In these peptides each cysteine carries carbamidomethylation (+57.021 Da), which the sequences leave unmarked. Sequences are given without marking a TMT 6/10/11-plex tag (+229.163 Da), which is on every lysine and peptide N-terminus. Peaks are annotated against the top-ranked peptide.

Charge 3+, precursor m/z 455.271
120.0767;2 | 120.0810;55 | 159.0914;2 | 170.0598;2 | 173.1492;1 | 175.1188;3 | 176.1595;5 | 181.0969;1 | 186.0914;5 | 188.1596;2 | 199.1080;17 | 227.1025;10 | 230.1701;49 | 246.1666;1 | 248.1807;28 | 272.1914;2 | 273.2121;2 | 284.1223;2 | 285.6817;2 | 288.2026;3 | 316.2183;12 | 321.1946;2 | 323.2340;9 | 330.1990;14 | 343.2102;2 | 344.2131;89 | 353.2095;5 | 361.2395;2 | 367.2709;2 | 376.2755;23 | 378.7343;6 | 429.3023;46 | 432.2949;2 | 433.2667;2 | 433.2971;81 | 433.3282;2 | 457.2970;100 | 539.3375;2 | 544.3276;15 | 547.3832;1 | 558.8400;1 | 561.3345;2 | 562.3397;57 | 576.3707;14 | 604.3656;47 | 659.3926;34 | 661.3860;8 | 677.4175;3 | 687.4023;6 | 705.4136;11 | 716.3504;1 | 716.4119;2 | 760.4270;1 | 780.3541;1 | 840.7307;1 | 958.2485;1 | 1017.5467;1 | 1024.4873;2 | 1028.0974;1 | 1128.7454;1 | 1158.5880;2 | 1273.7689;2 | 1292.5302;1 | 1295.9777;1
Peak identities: 376.2755 = y1 +K | 433.2971 = y2 +G | 562.3397 = y3 +E | 659.3926 = y4 +P | 330.1990 = y4(2+) | 344.2131 = b1 +N | 457.2970 = b2 +I | 604.3656 = b3 +F | 705.4136 = b4 +T | 544.3276 = y3-18 | 321.1946 = y4-18(2+) | 687.4023 = b4-18 | 316.2183 = a1 | 429.3023 = a2 | 576.3707 = a3 | 677.4175 = a4 | 181.0969 = int TP-18 | 199.1080 = int TP | 227.1025 = int PE | 284.1223 = int PEG | 120.0810 = imm. F | 230.1701 = tag ion
Candidate sequences:
#1 NIFTPEGK (secure)
Calculated monoisotopic mass: 1362.7913 Da | Explained intensity: 85% | Bond coverage: 7 of 7 | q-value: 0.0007 | Source protein: Mitochondrial carnitine/acylcarnitine carrier protein (SLC25A20, O43772) | Residues: 195-202 | Order not shown by the fragments: none

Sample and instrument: The specimen is from Homo sapiens. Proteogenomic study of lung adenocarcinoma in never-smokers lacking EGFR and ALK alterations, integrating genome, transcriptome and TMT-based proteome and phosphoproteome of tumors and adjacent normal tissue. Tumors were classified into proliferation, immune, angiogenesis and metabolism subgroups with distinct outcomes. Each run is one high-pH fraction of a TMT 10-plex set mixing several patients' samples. The sample: material: lung tissue; clinical group: never-smoker lung adenocarcinoma without EGFR or ALK alteration; extract: tryptic peptides, high-pH reversed-phase fraction, global proteome; fraction: 13. The enzyme used for digestion was trypsin. Precursors were fragmented using HCD; instrument: Q Exactive.